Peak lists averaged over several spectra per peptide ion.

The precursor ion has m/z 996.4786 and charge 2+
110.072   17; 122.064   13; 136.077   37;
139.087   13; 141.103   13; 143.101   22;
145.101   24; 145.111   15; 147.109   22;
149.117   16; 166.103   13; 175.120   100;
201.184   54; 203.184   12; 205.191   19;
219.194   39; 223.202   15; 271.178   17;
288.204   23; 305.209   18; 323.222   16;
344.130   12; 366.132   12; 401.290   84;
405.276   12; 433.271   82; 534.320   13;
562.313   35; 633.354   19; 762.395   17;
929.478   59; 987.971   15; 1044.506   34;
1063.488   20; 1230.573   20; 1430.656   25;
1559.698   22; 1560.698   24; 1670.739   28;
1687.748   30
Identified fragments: 175.120 [y(1) +R], 288.204 [y(2) +L], 401.290 [y(3) +L], 929.478 [y(7)], 1044.506 [y(8) +D], 1230.573 [y(10) +AD], 1430.656 [y(12) +AE], 1559.698 [y(13) +E], 433.271 [b(1) +[+304.2054]-Q], 562.313 [b(2) +E], 633.354 [b(3) +A], 762.395 [b(4) +E], 1063.488 [b(7) +ADD], 271.178 [y(2)-NH3], 1687.748 [b(12)-NH3], 405.276 [a(1)], 534.320 [a(2)], 987.971 [prec-NH3²⁺], 366.132 [internal DYS], 136.077 [Imm-Y], 305.209 [cleaved tag], 1560.698 [y(13) iso1]
Proposed peptide: [+304.2054]-QEAEADDYSYDLLR [99%]
Modified residues: an iTRAQ 8-plex tag on the N-terminus
Monoisotopic mass: 1990.9427 Da
Bonds covered: 9 of 13
Protein's organism: Escherichia coli

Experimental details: Sample from Escherichia coli. Note that fragmentation was by HCD.